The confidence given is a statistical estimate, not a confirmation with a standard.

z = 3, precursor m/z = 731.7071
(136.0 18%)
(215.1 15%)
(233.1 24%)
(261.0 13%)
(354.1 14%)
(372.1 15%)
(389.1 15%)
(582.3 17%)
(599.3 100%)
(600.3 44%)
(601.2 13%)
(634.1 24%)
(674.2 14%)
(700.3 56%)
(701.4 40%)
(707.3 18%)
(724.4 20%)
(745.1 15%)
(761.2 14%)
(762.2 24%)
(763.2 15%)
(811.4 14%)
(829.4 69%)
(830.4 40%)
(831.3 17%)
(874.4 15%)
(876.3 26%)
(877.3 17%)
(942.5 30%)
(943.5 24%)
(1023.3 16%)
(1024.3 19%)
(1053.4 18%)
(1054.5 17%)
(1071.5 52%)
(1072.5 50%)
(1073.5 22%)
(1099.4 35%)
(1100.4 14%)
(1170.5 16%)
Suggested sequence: FLEDEQNFVEIETPILTR
ID confidence: confident, 99%
Molecular formula: C99H153N23O33
Matched intensity: 60%
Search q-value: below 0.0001
Source protein: Aspartate--tRNA(Asp/Asn) ligase (aspS, Q112K0)
Position in protein: 157-174
Protein's organism: Trichodesmium erythraeum
Order not fixed by the main ion series: F1-L2, E3-E5, P14-I15, L16-R18
Peak annotations:
- y5, 599.3
- y7, 829.4
- y6, 700.3
- y9, 1071.5
- y5 isotope, 600.3
- y7 isotope, 830.4
- y8, 942.5
- b7, 876.3
- a2, 233.1
- b6, 762.2
- b5, 634.1
- b7 isotope, 877.3
- y5-NH3, 582.3
- b8, 1023.3
- y10, 1170.5
- b6 isotope, 763.2
- b3-H2O or y3-NH3, 372.1
- y3, 389.1
- y7-H2O, 811.4
- b2, 261.0

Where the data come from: Sample origin: Trichodesmium erythraeum IMS101. Proteins extracted, embedded in polyacrylamide tube gel, reduced, alkylated, trypsin digested, peptides extracted; label-free LC-MS/MS on Orbitrap Fusion. Sample details: strain: IMS101. The protease used was trypsin. Mass spectrometer used: Orbitrap Fusion. Fragment masses are of low resolution, good to about 0.5 m/z.